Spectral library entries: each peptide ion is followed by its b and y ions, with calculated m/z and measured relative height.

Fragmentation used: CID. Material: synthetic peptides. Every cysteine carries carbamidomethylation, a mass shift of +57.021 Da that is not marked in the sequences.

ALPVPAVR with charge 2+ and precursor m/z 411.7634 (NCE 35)
185.1284 5 b(2)
319.7029 100 y(6)^2
381.2496 2 b(4)
442.2773 5 y(4)
638.3984 18 y(6)

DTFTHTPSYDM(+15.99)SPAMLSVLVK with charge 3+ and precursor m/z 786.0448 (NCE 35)
246.1812 3 y(2)
359.2653 7 y(3)
395.2488 2 y(7)^2
444.1983 2 b(8)^2
458.3337 5 y(4)
465.1980 2 b(4)
479.2937 64 y(9)^2
522.8098 11 y(10)^2
525.7300 4 b(9)^2
545.3657 20 y(5)
583.2435 16 b(10)^2
596.3275 7 y(11)^2
602.2569 4 b(5)
653.8409 10 y(12)^2
656.7612 18 b(11)^2
658.4498 27 y(6)
700.2772 66 b(12)^2
703.3046 13 b(6)
735.3726 9 y(13)^2
748.8035 21 b(13)^2
778.8885 2 y(14)^2
789.4903 5 y(7)
800.3574 1 b(7)
827.4150 9 y(15)^2
849.8423 17 b(15)^2
860.5274 15 y(8)
877.9388 3 y(16)^2
887.3893 12 b(8)
906.3844 19 b(16)^2
946.4683 5 y(17)^2
949.9004 6 b(17)^2
957.5801 100 y(9)
996.9921 8 y(18)^2
999.4346 8 b(18)^2
1044.6122 35 y(10)
1050.4528 21 b(9)
1055.9767 19 b(19)^2
1070.5262 12 y(19)^2
1105.5109 20 b(20)^2
1121.0502 4 y(20)^2
1165.4796 14 b(10)
1191.6476 4 y(11)
1306.6746 2 y(12)
1312.5150 9 b(11)
1399.5471 20 b(12)

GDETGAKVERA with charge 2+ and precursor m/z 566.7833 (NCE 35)
173.0557 3 b(2)
246.1561 9 y(2)
302.0983 5 b(3)
337.2032 2 y(6)^2
365.7140 13 y(7)^2
375.1987 18 y(3)
403.1460 6 b(4)
416.2378 85 y(8)^2
444.2089 2 b(9)^2
460.1674 3 b(5)
474.2671 46 y(4)
480.7591 100 y(9)^2
522.2595 31 b(10)^2
531.2045 80 b(6)
538.2725 8 y(10)^2
602.3621 41 y(5)
659.2995 5 b(7)
673.3992 17 y(6)
730.4206 49 y(7)
758.3679 10 b(8)
831.4683 16 y(8)
887.4105 9 b(9)
960.5109 2 y(9)

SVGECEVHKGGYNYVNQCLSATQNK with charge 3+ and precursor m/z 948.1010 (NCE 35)
324.6692 1 y(6)^2
373.1718 6 b(4)
389.2143 9 y(3)
449.6898 1 b(8)^2
461.2266 1 y(8)^2
490.2620 24 y(4)
513.7373 1 b(9)^2
525.2559 2 y(9)^2
533.2025 2 b(5)
542.2480 2 b(10)^2
561.2991 18 y(5)
570.7587 3 b(11)^2
582.2773 5 y(10)^2
631.8115 4 y(11)^2
648.3311 55 y(6)
652.2904 7 b(12)^2
662.2450 5 b(6)
709.3119 21 b(13)^2
713.3432 5 y(12)^2
761.4152 42 y(7)
770.3646 6 y(13)^2
790.8436 34 b(14)^2
840.3777 83 b(15)^2
851.8963 5 y(14)^2
880.4070 32 y(15)^2
897.3992 38 b(16)^2
898.3723 51 b(8)
908.9178 14 y(16)^2
921.4459 68 y(8)
961.4285 11 b(17)^2
972.9653 32 y(17)^2
1026.4673 17 b(9)
1041.4438 65 b(18)^2
1049.5044 34 y(9)
1083.4888 10 b(10)
1091.0289 23 y(19)^2
1097.9858 38 b(19)^2
1140.5103 6 b(11)
1141.5018 18 b(20)^2
1155.5502 8 y(20)^2
1163.5474 100 y(10)
1177.0204 29 b(21)^2
1227.5443 33 b(22)^2
1235.5656 31 y(21)^2
1262.6157 32 y(11)
1291.5736 21 b(23)^2
1303.5736 10 b(12)
1328.5975 43 y(23)^2
1348.5950 13 b(24)^2
1417.6165 5 b(13)
1425.6791 7 y(12)
1539.7220 4 y(13)
1580.6798 4 b(14)
1679.7483 6 b(15)
1793.7911 1 b(16)

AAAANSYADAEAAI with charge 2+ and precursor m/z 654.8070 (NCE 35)
203.1390 3 y(2)
589.2828 3 y(6)
1035.4377 7 b(11)
1106.4749 100 b(12)

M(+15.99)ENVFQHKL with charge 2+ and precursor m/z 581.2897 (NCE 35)
260.1969 37 y(2)
263.1608 2 y(4)^2
277.0853 37 b(2)
386.2292 1 y(6)^2
391.1282 33 b(3)
397.2558 58 y(3)
443.2507 21 y(7)^2
451.6949 1 b(7)^2
490.1966 72 b(4)
507.7720 36 y(8)^2
515.7424 79 b(8)^2
525.3143 99 y(4)
637.2650 18 b(5)
672.3828 100 y(5)
765.3236 18 b(6)
771.4512 29 y(6)
885.4941 62 y(7)
902.3825 37 b(7)
1014.5367 4 y(8)

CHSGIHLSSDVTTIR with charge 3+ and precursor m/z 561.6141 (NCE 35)
175.1190 2 y(1)
288.2030 1 y(2)
298.0968 17 b(2)
346.6503 42 b(6)^2
385.1289 4 b(3)
389.2507 14 y(3)
403.1923 32 b(7)^2
439.7325 3 y(8)^2
442.1503 2 b(4)
446.7083 14 b(8)^2
490.2984 27 y(4)
496.2746 7 y(9)^2
547.7378 28 b(10)^2
555.2344 100 b(5)
564.8040 1 y(10)^2
589.3668 22 y(5)
597.2720 13 b(11)^2
621.3461 3 y(11)^2
647.7959 3 b(12)^2
649.8568 12 y(12)^2
692.2933 17 b(6)
693.3728 70 y(13)^2
698.3197 3 b(13)^2
704.3937 26 y(6)
754.8618 3 b(14)^2
761.9023 3 y(14)^2
791.4258 29 y(7)
805.3774 1 b(7)
878.4578 52 y(8)
991.5419 12 y(9)

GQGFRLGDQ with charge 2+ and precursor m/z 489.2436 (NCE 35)
147.0764 8 y(1)
186.0873 28 b(2)
243.1088 6 b(3)
262.1034 7 y(2)
319.1248 6 y(3)
390.1772 4 b(4)
396.7036 5 y(7)^2
416.2090 5 b(8)^2
432.2089 21 y(4)
460.7329 4 y(8)^2
546.2783 19 b(5)
588.3100 16 y(5)
659.3624 18 b(6)
716.3839 9 b(7)
735.3784 12 y(6)
792.3999 100 y(7)
831.4108 27 b(8)

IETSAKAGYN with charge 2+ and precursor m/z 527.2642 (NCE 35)
243.1339 34 b(2)
296.1241 2 y(2)
344.1816 8 b(3)
353.1456 1 y(3)
406.2009 7 y(8)^2
424.1827 4 y(4)
431.2137 4 b(4)
461.2375 3 b(9)^2
470.7222 7 y(9)^2
502.2508 8 b(5)
552.2776 9 y(5)
623.3148 10 y(6)
630.3457 3 b(6)
701.3828 2 b(7)
710.3468 16 y(7)
758.4043 3 b(8)
811.3945 100 y(8)
921.4677 12 b(9)
940.4371 3 y(9)

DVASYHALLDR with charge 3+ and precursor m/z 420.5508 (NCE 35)
215.1026 14 b(2)
286.1397 2 b(3)
444.2403 3 y(7)^2
487.7563 6 y(8)^2
523.2749 100 y(9)^2
587.3511 2 y(5)

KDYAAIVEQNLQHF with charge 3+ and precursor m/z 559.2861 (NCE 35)
166.0863 8 y(1)
244.1292 3 b(2)
272.6476 1 y(4)^2
303.1452 28 y(2)
329.6690 11 y(5)^2
331.6790 4 b(6)^2
381.2133 30 b(7)^2
393.6983 20 y(6)^2
407.1925 4 b(3)
431.2037 37 y(3)
445.7346 24 b(8)^2
458.2196 23 y(7)^2
478.2296 7 b(4)
507.7538 28 y(8)^2
509.7638 18 b(9)^2
544.2878 55 y(4)
549.2667 38 b(5)
564.2958 7 y(9)^2
566.7853 15 b(10)^2
599.8144 4 y(10)^2
623.3273 31 b(11)^2
635.3329 13 y(11)^2
658.3307 56 y(5)
662.3508 100 b(6)
687.3566 52 b(12)^2
716.8646 10 y(12)^2
755.8860 56 b(13)^2
761.4192 44 b(7)
774.3781 11 y(13)^2
786.3893 31 y(6)
890.4618 13 b(8)
915.4319 23 y(7)
1014.5003 3 y(8)
1018.5204 3 b(9)
1132.5634 4 b(10)

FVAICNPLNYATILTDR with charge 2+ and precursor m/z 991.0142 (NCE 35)
290.1459 1 y(2)
318.1812 9 b(3)
391.1936 20 y(3)
431.2653 10 b(4)
476.7585 3 y(8)^2
504.2776 100 y(4)
590.3220 2 y(10)^2
591.2960 6 b(5)
617.3617 22 y(5)
638.8484 3 y(11)^2
695.8699 6 y(12)^2
705.3389 12 b(6)
718.4094 32 y(6)
775.8852 11 y(13)^2
789.4465 39 y(7)
802.3916 5 b(7)
832.4272 27 y(14)^2
867.9458 31 y(15)^2
915.4757 16 b(8)
917.4800 5 y(16)^2
952.5098 34 y(8)
1029.5186 14 b(9)
1066.5527 23 y(9)
1179.6368 12 y(10)
1192.5819 14 b(10)
1263.6190 17 b(11)
1276.6896 92 y(11)
1364.6667 10 b(12)
1390.7325 40 y(12)
1477.7509 24 b(13)
1550.7632 43 y(13)
1590.8348 7 b(14)
1663.8472 4 y(14)
1691.8826 3 b(15)
1734.8843 3 y(15)
1806.9094 2 b(16)